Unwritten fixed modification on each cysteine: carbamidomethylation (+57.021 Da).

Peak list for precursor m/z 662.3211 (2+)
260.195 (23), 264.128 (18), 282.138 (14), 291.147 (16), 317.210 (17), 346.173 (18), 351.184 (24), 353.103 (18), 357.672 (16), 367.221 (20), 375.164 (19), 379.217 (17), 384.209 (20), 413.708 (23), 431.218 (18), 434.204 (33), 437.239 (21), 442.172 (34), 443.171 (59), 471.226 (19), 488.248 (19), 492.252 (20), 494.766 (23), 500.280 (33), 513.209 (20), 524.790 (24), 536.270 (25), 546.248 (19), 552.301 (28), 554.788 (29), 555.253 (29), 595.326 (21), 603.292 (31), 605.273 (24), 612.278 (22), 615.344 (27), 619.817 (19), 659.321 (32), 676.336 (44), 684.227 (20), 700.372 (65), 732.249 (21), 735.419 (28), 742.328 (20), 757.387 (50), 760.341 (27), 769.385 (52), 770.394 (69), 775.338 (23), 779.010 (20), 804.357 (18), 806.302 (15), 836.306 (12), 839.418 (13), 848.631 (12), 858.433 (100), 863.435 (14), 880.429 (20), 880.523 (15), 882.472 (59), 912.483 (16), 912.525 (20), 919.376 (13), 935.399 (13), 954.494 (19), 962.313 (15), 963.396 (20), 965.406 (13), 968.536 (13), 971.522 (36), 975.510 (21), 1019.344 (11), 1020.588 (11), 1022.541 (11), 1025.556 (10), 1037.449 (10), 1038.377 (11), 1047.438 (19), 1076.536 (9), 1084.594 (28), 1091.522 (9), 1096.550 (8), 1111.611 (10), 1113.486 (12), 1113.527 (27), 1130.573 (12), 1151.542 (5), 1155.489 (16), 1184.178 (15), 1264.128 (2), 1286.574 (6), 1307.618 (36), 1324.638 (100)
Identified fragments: [(260.20, "y2 +IK"), (769.39, "y7"), (882.47, "y8 +L"), (442.17, "b3 +(+26)-DYH"), (555.25, "b4 +L"), (612.28, "b5 +G"), (775.34, "b6 +Y"), (963.40, "b8 +GM"), (935.40, "a8")]
Best hit: (+26)-DYHLGYGMTIK (prob. 30%) or something unlisted (prob. 70%)
Precursor neutral mass: 1322.628 Da

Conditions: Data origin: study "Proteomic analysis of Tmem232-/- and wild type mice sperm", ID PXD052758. Organism(s): Mus musculus. Sample details: material: sperm from caudal epididymis; time: 8 weeks old; multiplexed genotypes: Tmem232 knockout and wild type. Cleavage enzyme: trypsin. What were the spectra measured on? timsTOF Pro. Fragments with a clear isotope pattern were recalculated as singly charged ions.